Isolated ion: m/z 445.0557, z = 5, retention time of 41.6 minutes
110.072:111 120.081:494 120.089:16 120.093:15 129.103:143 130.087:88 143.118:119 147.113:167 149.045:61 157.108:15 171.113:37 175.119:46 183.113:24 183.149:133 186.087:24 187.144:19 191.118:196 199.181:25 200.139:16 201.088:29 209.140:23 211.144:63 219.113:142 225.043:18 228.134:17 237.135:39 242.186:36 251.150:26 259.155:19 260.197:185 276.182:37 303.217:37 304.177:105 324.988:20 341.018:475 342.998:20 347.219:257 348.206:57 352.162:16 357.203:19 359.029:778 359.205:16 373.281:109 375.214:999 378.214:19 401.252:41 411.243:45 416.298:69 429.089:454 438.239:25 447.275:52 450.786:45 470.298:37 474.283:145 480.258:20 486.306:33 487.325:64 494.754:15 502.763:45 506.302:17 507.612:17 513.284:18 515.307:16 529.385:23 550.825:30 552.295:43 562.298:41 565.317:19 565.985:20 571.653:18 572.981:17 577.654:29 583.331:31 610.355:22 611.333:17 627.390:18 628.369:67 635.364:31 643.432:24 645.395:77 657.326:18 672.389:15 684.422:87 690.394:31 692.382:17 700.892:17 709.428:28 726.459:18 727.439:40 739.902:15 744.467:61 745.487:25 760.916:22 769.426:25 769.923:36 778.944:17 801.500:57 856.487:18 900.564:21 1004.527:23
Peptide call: RFAVPLHVDKNAEVGTNLIK
Confidence: near certain, 99%
Modifications: none
Mass error: +1.9 ppm
Protein's organism: Homo sapiens
Precursor neutral mass: 2220.242 Da
Fragment assignments:
- 375.214: b3
- 120.081: immonium F
- 347.219: a3
- 191.118: int. FA-CO
- 260.197: y2
- 147.113: y1
- 474.283: b4
- 129.103: y1-H2O
- 219.113: int. FA
- 183.149: int. PL-CO
- 143.118: int. AV-CO
- 110.072: immonium H
- 373.281: y3
- 304.177: b2
- 130.087: y1-NH3
- 684.422: b6
- 645.395: y6
- 628.369: y6-NH3
- 487.325: y4
- 211.144: int. PL
- 744.467: y7
- 348.206: int. PLH
- 447.275: int. VPLH
- 411.243: b7²⁺
- 562.298: int. PLHVD
- 727.439: y7-NH3
- 237.135: int. HV
- 276.182: a2
- 470.298: y4-NH3
- 171.113: int. AV
- 769.923: y14²⁺ 13C
- 242.186: y2-H2O
- 690.394: int. PLHVDK
- 583.331: y16³⁺
- 201.088: int. AE
- 251.150: int. LH
- 769.426: y14²⁺
- 186.087: int. NA
- 209.140: int. HV-CO
- 480.258: int. HVDK
- 357.203: b3-H2O
- 187.144: y3²⁺
- 726.459: y7-H2O
- 513.284: y14³⁺
- 856.487: y8-NH3
- 700.892: y13²⁺
- 228.134: int. NL
- 692.382: b19³⁺
- 352.162: int. HVD
- 200.139: int. NL-CO

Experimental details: The sample material stems from Homo sapiens. Digest: trypsin. The experiment used HCD for fragmentation.